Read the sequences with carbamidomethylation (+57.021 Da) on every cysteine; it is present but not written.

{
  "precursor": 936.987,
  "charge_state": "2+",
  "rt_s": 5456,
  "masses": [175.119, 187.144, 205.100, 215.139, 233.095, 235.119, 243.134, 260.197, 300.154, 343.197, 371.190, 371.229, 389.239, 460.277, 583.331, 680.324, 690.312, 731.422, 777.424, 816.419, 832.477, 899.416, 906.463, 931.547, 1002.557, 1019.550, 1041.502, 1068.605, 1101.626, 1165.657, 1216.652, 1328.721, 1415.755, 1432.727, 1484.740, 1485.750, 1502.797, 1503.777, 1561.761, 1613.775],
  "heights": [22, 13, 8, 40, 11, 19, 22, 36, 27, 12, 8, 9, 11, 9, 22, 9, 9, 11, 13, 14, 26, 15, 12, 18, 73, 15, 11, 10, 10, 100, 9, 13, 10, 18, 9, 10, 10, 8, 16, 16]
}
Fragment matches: 260.20 y2 +LK, 389.24 y3 +E, 460.28 y4 +A, 731.42 y7 +SAL, 832.48 y8 +T, 931.55 y9 +V, 1068.61 y10 +H, 1165.66 y11 +P, 583.33 y11++, 1328.72 y12 +Y, 1415.76 y13 +S, 1502.80 y14 +S, 243.13 b2 +LE, 300.15 b3 +G, 371.19 b4 +A, 1041.50 b10, 1484.74 b15, 1613.78 b16 +E, 371.23 y3-H2O, 1485.75 y14-NH3, 690.31 b7-H2O, 215.14 a2, 343.20 a4, 235.12 int PH
Hits:
1) LEGASSYPHVTSALAELK	99%
Modified residues: none; Molecular formula: C83H133N21O28; Calculated monoisotopic mass: 1871.9629 Da; Intensity explained: 64%; Backbone bonds with an ion: 13 of 17; Neutral mass: 1871.959 Da

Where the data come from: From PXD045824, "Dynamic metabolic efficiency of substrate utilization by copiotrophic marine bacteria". Organisms in this study: Alteromonas macleodii and Ruegeria pomeroyi DSS-3. The peptides come from proteins digested with trypsin. The instrument was Orbitrap Fusion.